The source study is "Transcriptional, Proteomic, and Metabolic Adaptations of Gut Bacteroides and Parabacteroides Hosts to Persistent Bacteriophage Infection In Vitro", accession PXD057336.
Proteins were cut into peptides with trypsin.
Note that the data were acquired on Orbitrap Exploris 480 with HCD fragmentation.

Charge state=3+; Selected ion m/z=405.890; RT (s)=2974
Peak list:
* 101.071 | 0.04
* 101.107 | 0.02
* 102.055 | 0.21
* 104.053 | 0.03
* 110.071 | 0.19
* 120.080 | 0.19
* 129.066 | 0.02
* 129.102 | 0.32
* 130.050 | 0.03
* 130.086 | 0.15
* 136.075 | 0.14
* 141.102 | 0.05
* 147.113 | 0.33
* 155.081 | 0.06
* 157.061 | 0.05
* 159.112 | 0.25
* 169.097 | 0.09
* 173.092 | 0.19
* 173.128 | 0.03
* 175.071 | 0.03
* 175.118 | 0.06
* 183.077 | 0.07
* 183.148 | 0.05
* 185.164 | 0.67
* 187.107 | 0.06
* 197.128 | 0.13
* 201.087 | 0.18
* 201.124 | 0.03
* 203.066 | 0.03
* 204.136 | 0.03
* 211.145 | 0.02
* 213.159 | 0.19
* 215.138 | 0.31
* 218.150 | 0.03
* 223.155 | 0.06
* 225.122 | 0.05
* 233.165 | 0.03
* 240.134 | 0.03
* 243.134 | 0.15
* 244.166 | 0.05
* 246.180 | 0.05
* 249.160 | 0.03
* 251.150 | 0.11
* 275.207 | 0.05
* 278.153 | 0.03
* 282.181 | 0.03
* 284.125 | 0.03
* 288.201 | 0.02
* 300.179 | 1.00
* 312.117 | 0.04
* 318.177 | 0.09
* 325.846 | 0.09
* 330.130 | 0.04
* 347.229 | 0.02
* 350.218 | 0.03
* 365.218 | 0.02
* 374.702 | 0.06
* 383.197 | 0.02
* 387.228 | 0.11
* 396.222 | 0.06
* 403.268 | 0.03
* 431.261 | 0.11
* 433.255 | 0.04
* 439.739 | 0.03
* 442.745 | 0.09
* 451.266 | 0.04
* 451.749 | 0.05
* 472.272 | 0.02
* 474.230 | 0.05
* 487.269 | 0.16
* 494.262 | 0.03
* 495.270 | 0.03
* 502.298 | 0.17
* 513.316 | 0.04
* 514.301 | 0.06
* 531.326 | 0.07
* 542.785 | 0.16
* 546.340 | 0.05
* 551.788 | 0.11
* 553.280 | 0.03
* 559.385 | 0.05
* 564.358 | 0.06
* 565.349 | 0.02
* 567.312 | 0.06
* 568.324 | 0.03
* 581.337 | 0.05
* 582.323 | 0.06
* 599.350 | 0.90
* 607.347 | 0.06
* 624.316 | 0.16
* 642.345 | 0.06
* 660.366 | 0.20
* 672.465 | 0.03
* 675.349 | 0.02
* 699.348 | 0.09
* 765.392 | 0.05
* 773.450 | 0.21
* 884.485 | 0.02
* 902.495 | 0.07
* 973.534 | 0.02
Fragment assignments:
  147.113 y1 +K
  275.207 y2 +K
  403.268 y3 +Q
  531.326 y4 +Q
  660.366 y5 +E
  773.450 y6 +L
  387.228 y6^2
  902.495 y7 +E
  451.749 y7^2
  973.534 y8 +A
  487.269 y8^2
  551.788 y9^2 +E
  243.134 b2 +IE
  129.102 y1-H2O
  130.086 y1-NH3
  513.316 y4-H2O
  514.301 y4-NH3
  884.485 y7-H2O
  442.745 y7-H2O^2
  542.785 y9-H2O^2
  225.122 b2-H2O
  215.138 a2
  312.117 internal-EAE-H2O
  330.130 internal-EAE
  101.071 imm. Q
  101.107 imm. K
  102.055 imm. E
Candidates:
  IEAELEQQKK	secure
Formula: C52H90N14O19 | Monoisotopic mass: 1214.6507 Da | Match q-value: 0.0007 | Measured neutral mass: 1214.648 Da | Order not shown by the fragments: none